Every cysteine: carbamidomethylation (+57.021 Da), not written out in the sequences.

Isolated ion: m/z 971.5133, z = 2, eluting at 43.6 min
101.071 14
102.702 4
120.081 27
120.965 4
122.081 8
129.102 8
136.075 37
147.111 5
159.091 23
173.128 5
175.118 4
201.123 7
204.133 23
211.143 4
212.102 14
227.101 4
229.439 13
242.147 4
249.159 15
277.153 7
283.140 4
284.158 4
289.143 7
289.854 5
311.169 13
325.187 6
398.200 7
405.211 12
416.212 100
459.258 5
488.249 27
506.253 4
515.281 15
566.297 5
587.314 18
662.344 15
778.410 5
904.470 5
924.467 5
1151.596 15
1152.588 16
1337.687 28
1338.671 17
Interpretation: YIQTVWGLGYVFVPDGK (almost certain)
Formula: C95H136N20O24
Theoretical neutral mass: 1941.0036 Da
Mass error: +4.3 ppm
Share of listed intensity explained: 74%
Backbone bonds with an ion: 11 of 16
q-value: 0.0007
From protein: DNA-binding dual transcriptional regulator OmpR (VC_2714, Q9KNL8)
Position in protein: 221-237
Stretches of unproven order: Y1-I2, G7-G9, Y10-V11, P14-D15
Identified fragments:
101.071 14 immonium Q
102.702 4 ?
120.081 27 immonium F
120.965 4 ?
122.081 8 ?
129.102 8 y1-H2O
136.075 37 immonium Y
147.111 5 y1
159.091 23 immonium W
173.128 5 int TV-CO
175.118 4 ?
201.123 7 int TV
204.133 23 y2
211.143 4 ?
212.102 14 ?
227.101 4 ?
229.439 13 ?
242.147 4 int IQ
249.159 15 a2
277.153 7 b2
283.140 4 ?
284.158 4 ?
289.143 7 ?
289.854 5 ?
311.169 13 ?
325.187 6 ?
398.200 7 y4-H2O
405.211 12 b3
416.212 100 y4
459.258 5 ?
488.249 27 b4-H2O
506.253 4 b4
515.281 15 y5
566.297 5 ?
587.314 18 b5-H2O
662.344 15 y6
778.410 5 ?
904.470 5 ?
924.467 5 y8
1151.596 15 y11
1152.588 16 ?
1337.687 28 y12
1338.671 17 ?

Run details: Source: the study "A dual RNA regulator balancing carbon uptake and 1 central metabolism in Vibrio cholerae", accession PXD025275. The sample originates from Vibrio cholerae O1 biovar El Tor str. N16961. Conditions of this sample: material: cell lysate immunoprecipitate; genotype: wild type with empty vector control; treatment: anti-FLAG pull-down; medium: LB; time: mid-log phase. Protease for the digest: trypsin. Note that the data were acquired on Q Exactive Plus with HCD fragmentation.